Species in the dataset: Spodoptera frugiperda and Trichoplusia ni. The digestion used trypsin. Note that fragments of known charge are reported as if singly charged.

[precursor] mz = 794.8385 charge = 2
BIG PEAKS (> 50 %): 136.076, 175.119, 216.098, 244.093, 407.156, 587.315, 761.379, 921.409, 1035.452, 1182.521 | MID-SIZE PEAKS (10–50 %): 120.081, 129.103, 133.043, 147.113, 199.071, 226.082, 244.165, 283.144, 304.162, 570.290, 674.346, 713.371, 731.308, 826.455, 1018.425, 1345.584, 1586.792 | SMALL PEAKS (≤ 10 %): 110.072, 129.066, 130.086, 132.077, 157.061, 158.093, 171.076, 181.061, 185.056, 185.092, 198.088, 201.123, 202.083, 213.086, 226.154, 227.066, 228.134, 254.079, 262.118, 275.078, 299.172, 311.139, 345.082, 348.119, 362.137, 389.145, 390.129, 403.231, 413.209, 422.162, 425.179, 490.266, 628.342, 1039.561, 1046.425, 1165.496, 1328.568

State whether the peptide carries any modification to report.
Yes. To be listed: carbamidomethylation on C6.

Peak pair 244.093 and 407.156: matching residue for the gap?
With a residue mass of 163.063, tyrosine (Y) matches the gap of 163.063.

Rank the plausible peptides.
{"NEYFNC(cam)SSPSVER": "99%"}

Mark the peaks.
y9 = 1035.452; b2 = 244.093; imm Y = 136.076; y10 = 1182.521; b3 = 407.156; y7 = 761.379; y5 = 587.315; y8 = 921.409; y1 = 175.119; a2 = 216.098; y11 = 1345.584; y6 = 674.346; imm F = 120.081; b2-H2O = 226.082; internal YF-CO = 283.144; y9-NH3 = 1018.425; imm C(cam) = 133.043; y2 = 304.162; y5-NH3 = 570.290; y10-NH3 = 1165.496; internal FN = 262.118; b3-NH3 = 390.129; internal YF = 311.139; b3-H2O = 389.145; internal NC(cam) = 275.078; y1-NH3 = 158.093; internal SP = 185.092; y11-NH3 = 1328.568; internal YFN = 425.179; y4 = 490.266; b2-NH3 = 227.066; y3 = 403.231

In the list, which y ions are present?
y1, y2, y3, y4, y5, y6, y7, y8, y9, y10 and y11.